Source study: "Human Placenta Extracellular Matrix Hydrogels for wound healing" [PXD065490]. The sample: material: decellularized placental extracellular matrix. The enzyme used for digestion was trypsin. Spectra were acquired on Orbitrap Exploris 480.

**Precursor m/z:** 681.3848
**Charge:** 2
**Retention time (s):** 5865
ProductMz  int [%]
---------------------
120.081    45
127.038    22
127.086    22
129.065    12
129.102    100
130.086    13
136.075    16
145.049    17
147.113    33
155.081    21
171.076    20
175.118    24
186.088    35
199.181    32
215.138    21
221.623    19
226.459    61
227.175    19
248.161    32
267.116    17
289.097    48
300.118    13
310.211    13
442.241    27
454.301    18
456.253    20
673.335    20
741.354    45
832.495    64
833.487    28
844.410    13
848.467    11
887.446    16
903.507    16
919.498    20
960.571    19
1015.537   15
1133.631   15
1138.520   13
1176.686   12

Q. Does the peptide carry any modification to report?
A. Modifications to report: none.

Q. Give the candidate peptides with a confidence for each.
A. GQCIKPLFGAVTK, 0.99

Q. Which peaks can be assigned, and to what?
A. 120.081 Imm-F, 129.102 y1-H2O, 130.086 y1-NH3, 147.113 y1, 186.088 b2, 248.161 y2, 289.097 b3, 832.495 y8, 1015.537 b10, 1176.686 y11

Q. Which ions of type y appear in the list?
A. y1, y2, y8 and y11.

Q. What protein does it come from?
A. Fibrillin-1 (FBN1, P35555), residues 668 to 680.